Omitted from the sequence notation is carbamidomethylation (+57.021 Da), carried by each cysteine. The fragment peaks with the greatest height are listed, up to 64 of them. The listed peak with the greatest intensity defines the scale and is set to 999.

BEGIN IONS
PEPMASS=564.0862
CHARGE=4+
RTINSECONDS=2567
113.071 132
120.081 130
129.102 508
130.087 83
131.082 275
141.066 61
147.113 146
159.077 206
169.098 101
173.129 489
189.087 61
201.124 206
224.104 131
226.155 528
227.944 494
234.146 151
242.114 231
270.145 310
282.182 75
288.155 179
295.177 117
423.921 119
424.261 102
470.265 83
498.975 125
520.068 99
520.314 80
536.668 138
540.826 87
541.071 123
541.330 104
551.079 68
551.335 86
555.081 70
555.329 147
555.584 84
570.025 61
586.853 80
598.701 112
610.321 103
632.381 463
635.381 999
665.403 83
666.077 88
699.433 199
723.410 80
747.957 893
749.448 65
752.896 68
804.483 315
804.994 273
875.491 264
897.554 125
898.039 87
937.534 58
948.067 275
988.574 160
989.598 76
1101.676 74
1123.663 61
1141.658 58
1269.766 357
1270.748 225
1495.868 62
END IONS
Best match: GTTVTSVLPKPALIASRVEVSK (very strong)
Theoretical neutral mass: 2252.3104 Da; Precursor error: +2.4 ppm; Matched intensity: 71%; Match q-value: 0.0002; Observed mass: 2252.316 Da; Order taken from the database: G1-T2, S6-V7, A15-V20
Annotation: 129.102 [y1-H2O], 130.087 [y1-NH3], 131.082 [a2], 141.066 [b2-H2O], 147.113 [y1], 159.077 [b2], 169.098 [internal-PA], 173.129 [internal-TV-CO], 189.087 [internal-TS], 201.124 [internal-TV], 226.155 [internal-PK], 234.146 [y2], 242.114 [b3-H2O], 270.145 [internal-VTS-H2O], 282.182 [internal-PAL], 288.155 [internal-VTS], 423.921 [y12^3], 498.975 [y14^3], 536.668 [y15^3], 551.335 [y10^2], 586.853 [y11^2], 598.701 [y17^3], 632.381 [y18^3], 635.381 [y12^2], 665.403 [y19^3], 699.433 [y13^2], 747.957 [y14^2], 804.483 [y15^2], 875.491 [y8], 897.554 [y17^2], 948.067 [y18^2], 988.574 [y9], 1101.676 [y10], 1269.766 [y12]

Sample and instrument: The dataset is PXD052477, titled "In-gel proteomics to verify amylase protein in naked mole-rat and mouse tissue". Species in the dataset: Mus musculus and Heterocephalus glaber. Conditions of this sample: extract: in-gel tryptic digest. Digestion: trypsin. The instrument in this experiment was Orbitrap Exploris 480; ions were fragmented by HCD.